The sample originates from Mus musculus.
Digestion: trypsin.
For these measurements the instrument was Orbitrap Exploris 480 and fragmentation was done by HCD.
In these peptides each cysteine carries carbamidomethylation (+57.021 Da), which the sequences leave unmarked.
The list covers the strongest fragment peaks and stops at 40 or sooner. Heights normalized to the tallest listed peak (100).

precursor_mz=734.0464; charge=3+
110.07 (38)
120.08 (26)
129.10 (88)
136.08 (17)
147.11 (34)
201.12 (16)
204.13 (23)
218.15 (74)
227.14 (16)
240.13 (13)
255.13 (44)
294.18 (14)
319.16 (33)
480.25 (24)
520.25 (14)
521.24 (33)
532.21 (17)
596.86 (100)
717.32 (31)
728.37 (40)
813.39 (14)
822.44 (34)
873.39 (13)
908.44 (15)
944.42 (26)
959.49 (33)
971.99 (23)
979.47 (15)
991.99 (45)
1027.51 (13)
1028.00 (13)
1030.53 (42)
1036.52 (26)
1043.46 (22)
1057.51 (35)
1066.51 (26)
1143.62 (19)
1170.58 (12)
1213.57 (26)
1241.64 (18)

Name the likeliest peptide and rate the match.
KEEEDLEALIAHFQTLDAK
Est. probability: 0.99
Other contenders: nothing close

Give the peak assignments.
y1 147.11, y2 218.15, y7 822.44, y8 959.49, y8++ 480.25, y9 1030.53, y10 1143.62, y17++ 971.99, y18++ 1036.52, b7 873.39, b8 944.42, b9 1057.51, b10 1170.58, b11 1241.64, b17++ 991.99, b18++ 1027.51, y1-H2O 129.10, y2-NH3 201.12, y18-NH3++ 1028.00, b2-H2O 240.13, b9-H2O++ 520.25, prec-NH3+++ 728.37, imm H 110.07, imm F 120.08

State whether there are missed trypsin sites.
1 altogether: after K1.